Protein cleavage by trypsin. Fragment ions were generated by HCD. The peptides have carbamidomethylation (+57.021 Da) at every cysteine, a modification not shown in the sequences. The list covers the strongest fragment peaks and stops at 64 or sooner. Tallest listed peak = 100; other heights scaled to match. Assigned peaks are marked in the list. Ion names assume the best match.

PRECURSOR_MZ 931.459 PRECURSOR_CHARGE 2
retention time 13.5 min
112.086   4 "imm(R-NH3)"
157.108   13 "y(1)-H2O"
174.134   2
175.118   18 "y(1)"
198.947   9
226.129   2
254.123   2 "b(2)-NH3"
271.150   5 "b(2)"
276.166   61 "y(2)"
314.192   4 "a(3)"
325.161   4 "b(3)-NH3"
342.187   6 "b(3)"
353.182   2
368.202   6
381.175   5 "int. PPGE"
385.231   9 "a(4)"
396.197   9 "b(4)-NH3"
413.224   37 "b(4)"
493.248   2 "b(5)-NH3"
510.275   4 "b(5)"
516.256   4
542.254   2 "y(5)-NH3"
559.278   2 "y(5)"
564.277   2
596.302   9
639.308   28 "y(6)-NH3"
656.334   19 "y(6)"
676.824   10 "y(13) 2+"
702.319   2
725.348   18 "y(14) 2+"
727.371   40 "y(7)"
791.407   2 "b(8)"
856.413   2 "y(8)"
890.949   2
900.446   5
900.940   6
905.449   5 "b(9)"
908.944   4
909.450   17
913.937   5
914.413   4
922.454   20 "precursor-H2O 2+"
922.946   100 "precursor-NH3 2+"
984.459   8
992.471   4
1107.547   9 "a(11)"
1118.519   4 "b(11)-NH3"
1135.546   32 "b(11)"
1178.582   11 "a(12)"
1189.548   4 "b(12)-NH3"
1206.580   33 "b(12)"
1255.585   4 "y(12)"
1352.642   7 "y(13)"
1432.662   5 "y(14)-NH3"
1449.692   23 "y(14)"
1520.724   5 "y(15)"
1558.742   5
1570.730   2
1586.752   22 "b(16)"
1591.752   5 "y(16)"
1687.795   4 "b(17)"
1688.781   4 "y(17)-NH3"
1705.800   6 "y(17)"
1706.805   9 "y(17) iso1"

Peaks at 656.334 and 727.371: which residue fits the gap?
Taking the difference yields 71.037, in agreement with alanine (A), residue mass 71.037.

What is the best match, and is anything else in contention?
RNAAPPPSNTEAPPGETR (confident, 99%)

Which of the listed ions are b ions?
b2, b3, b4, b5, b8, b9, b11, b12, b16 and b17.